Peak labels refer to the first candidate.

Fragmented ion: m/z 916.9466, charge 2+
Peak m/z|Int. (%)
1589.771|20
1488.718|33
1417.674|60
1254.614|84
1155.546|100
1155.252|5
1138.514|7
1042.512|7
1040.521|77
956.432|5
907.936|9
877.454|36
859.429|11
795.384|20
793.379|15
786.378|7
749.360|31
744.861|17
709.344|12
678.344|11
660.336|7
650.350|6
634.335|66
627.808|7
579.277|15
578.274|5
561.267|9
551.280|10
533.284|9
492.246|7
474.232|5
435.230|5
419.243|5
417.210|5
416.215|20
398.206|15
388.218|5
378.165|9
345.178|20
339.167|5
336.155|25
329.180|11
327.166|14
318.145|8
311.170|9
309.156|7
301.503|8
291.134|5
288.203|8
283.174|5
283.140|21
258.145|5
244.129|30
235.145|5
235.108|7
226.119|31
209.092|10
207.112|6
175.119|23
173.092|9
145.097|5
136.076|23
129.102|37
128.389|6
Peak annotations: immonium Y = 136.076; int(TA-28) = 145.097; int(TA) = 173.092; y1 = 175.119; int(AY-28) = 207.112; b2-18 = 226.119; int(AY) = 235.108; b2 = 244.129; y2 = 288.203; int(TAY-18) = 318.145; b3-18 = 327.166; int(TAY) = 336.155; b3 = 345.178; int(YVD) = 378.165; a4 = 388.218; b4-18 = 398.206; b4 = 416.215; y3 = 419.243; y4 = 533.284; a5 = 551.280; b5-18 = 561.267; y9^2 = 578.274; b5 = 579.277; y10^2 = 627.808; y5 = 634.335; a6 = 650.350; b6-18 = 660.336; b6 = 678.344; y11^2 = 709.344; y12^2 = 744.861; y6 = 749.360; y13-18^2 = 786.378; b7 = 793.379; y13^2 = 795.384; y14^2 = 859.429; y7 = 877.454; precursor-18^2 = 907.936; b8 = 956.432; y8 = 1040.521; y9-17 = 1138.514; y9 = 1155.546; y10 = 1254.614; y11 = 1417.674; y12 = 1488.718; y13 = 1589.771
Best candidate: DKTAYVDYKDTNMLR
Reliability: firm, 99%
Next best: nothing close
Modified residues: none
Calculated monoisotopic mass: 1831.8774 Da
Error: +0.7 ppm
Bond coverage: 14 of 14
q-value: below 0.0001
Residues the ladder does not order: none

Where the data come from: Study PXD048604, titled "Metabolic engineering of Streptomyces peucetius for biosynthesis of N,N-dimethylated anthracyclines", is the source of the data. The sample under study is from Streptomyces peucetius subsp. caesius. The protein sample was treated with trypsin for digestion. MS instrument: Q Exactive HF | fragmentation: HCD.